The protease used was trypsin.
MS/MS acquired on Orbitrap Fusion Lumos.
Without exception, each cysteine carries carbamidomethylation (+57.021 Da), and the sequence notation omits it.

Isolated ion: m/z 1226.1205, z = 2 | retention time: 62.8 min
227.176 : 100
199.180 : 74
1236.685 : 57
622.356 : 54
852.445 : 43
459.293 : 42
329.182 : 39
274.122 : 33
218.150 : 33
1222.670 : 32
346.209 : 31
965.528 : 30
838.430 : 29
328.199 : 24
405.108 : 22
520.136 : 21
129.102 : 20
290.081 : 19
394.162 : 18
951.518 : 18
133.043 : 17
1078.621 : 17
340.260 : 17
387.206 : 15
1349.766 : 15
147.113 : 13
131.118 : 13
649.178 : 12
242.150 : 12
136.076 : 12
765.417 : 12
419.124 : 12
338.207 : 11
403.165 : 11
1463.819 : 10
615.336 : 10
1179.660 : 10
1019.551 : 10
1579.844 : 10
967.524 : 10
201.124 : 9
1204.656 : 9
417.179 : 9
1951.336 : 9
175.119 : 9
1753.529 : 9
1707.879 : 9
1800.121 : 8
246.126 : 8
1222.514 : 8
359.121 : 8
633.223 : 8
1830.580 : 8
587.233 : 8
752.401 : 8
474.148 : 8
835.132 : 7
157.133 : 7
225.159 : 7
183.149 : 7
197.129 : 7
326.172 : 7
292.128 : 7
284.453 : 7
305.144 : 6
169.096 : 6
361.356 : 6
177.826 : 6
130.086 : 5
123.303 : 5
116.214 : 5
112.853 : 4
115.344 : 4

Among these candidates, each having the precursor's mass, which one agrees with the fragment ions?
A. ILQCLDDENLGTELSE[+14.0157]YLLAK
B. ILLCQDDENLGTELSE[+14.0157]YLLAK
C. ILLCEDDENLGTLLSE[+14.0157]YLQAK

Answer: C (ILLCEDDENLGTLLSE[+14.0157]YLQAK).

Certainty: 90%
Identified fragments: 129.102 y1-H2O; 130.086 y1-NH3; 133.043 imm C(cam); 136.076 imm Y; 147.113 y1; 199.180 a2; 201.124 y2-NH3; 218.150 y2; 227.176 b2; 242.150 int. LQ; 246.126 int. LC-CO; 274.122 int. LC; 290.081 int. CE; 328.199 y3-H2O; 329.182 y3-NH3; 340.260 b3; 346.209 y3; 359.121 int. DEN; 387.206 int. LLC; 394.162 int. SE[+14.0157]Y; 403.165 int. LCE; 405.108 int. CED; 459.293 y4; 474.148 int. DDEN; 520.136 int. CEDD; 622.356 y5; 765.417 y6; 852.445 y7; 965.528 y8; 1078.621 y9; 1179.660 y10; 1236.685 y11; 1349.766 y12; 1463.819 y13; 1707.879 y15